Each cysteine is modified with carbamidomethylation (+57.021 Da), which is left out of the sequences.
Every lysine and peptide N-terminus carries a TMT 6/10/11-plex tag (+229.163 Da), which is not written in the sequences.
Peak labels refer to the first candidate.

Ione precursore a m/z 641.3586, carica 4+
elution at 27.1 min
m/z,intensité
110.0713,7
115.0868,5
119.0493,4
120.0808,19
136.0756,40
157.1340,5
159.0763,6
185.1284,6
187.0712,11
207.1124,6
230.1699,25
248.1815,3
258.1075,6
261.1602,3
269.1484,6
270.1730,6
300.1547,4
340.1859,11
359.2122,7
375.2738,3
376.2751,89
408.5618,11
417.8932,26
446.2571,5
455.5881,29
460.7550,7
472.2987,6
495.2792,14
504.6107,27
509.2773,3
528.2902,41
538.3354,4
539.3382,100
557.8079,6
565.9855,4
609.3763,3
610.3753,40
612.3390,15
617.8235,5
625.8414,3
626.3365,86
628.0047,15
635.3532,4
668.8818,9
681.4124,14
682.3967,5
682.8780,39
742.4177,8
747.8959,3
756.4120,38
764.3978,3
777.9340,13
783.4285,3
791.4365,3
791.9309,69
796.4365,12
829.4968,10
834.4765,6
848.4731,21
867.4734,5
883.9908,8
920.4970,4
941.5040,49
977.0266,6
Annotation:
* 110.0713 = immonium H
* 120.0808 = immonium F
* 136.0756 = immonium Y
* 157.1340 = internal-AL-28
* 159.0763 = internal-AD-28
* 185.1284 = internal-AL
* 187.0712 = internal-AD
* 230.1699 = cleaved tag
* 258.1075 = internal-ADA
* 261.1602 = internal-LF
* 270.1730 = y2^2
* 300.1547 = internal-LAD
* 359.2122 = b1
* 376.2751 = y1
* 417.8932 = b8^3
* 455.5881 = b9^3
* 460.7550 = b5^2
* 472.2987 = b2
* 504.6107 = b10^3
* 509.2773 = b6^2
* 528.2902 = b11^3
* 539.3382 = y2
* 557.8079 = b7^2
* 565.9855 = b12^3
* 610.3753 = y3
* 617.8235 = b8-17^2
* 626.3365 = b8^2
* 628.0047 = b14^3
* 635.3532 = b3
* 681.4124 = y4
* 682.8780 = b9^2
* 747.8959 = b10-17^2
* 756.4120 = b10^2
* 764.3978 = b4
* 791.9309 = b11^2
* 796.4365 = y5
* 848.4731 = b12^2
* 867.4734 = y6
* 883.9908 = b13^2
* 920.4970 = b5
* 941.5040 = b14^2
* 977.0266 = b15^2
Sequences that fit:
#1 ELYERPPHLFALADAAYK | 50%
#2 ELYERPPHLFAIADAAYK | 50%
Leucine and isoleucine cannot be told apart here.
Neutral mass: 2561.405 Da

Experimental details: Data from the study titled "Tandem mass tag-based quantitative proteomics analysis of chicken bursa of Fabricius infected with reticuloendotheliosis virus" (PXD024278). The sample under study is from Gallus gallus. Sample details: strain: specific-pathogen-free chicken; material: bursa of Fabricius; fraction: 5. Digest: trypsin. The peptide ions were fragmented by HCD; the mass spectrometer was Q Exactive Plus.